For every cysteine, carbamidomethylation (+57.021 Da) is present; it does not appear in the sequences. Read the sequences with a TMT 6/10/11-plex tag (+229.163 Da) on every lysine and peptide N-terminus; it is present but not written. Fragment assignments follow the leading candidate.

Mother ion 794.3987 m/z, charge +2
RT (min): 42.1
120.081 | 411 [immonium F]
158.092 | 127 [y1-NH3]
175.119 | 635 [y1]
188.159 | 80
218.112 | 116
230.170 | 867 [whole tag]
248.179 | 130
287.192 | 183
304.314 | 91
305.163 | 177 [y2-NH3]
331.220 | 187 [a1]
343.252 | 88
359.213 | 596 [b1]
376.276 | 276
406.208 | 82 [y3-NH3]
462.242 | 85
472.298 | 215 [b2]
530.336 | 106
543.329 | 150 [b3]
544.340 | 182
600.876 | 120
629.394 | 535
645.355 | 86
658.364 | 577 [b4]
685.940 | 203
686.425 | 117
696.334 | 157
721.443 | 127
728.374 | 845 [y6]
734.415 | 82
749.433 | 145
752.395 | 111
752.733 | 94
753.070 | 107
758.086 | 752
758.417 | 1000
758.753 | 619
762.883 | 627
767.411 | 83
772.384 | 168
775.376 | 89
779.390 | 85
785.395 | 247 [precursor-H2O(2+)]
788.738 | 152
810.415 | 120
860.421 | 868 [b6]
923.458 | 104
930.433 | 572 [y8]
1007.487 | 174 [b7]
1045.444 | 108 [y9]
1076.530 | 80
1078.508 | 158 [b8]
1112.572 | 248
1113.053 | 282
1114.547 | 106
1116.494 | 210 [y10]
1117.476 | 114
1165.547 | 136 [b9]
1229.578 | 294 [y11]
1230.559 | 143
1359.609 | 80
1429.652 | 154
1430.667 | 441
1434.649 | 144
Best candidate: ELADSDFASTFR [almost certain, 99%]
Modified residues: only the fixed ones
Elemental formula: C67[13C]4H107N16[15N]O24
Error: +3.1 ppm
Matched intensity: 46%
Backbone bonds with an ion: 9 of 11
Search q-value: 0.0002
Protein: COP9 signalosome subunit 7A (Cops7a, G3V8Z9)
Protein's organism: Rattus norvegicus
Order taken from the database: S5-D6, T10-F11

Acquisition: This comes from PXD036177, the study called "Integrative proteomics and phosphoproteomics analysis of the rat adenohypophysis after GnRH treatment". Source organism: Rattus norvegicus. The sample: material: adenohypophysis; multiplexed conditions: negative control and GnRH (gonadorelin) treated. enzyme=trypsin. Fragmentation: HCD; instrument: Q Exactive HF.